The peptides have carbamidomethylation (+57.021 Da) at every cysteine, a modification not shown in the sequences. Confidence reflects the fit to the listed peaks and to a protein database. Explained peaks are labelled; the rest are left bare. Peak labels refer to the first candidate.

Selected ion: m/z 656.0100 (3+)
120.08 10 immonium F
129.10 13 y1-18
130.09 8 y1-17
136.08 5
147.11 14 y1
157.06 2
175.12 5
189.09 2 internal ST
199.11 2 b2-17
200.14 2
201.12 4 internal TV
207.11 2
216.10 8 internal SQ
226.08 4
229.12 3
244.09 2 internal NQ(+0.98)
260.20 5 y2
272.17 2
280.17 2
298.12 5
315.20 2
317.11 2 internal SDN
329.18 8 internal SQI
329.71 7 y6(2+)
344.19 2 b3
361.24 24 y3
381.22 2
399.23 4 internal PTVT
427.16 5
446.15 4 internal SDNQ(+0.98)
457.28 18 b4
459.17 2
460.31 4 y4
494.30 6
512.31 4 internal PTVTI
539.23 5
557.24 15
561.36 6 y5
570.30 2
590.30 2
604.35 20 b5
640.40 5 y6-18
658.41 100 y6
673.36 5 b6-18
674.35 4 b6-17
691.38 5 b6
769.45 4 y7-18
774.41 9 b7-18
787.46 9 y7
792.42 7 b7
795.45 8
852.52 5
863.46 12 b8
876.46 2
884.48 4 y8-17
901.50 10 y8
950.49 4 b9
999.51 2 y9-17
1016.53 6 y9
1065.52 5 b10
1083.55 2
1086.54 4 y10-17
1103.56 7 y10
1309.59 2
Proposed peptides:
1) KSQIFSTASDNQ(+0.98)PTVTIK	fairly confident
Modifications: deamidation on Q12; Formula: C85H140N22O31; Monoisotopic mass: 1965.0055 Da; Intensity explained: 80%; From protein: Endoplasmic reticulum chaperone BiP (HSPA5, P11021); Location: 447-464; Residues whose order the peaks leave open: K1-Q3

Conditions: The sample was obtained from Homo sapiens. Proteins were proteolysed with trypsin. Peptides were fragmented with HCD.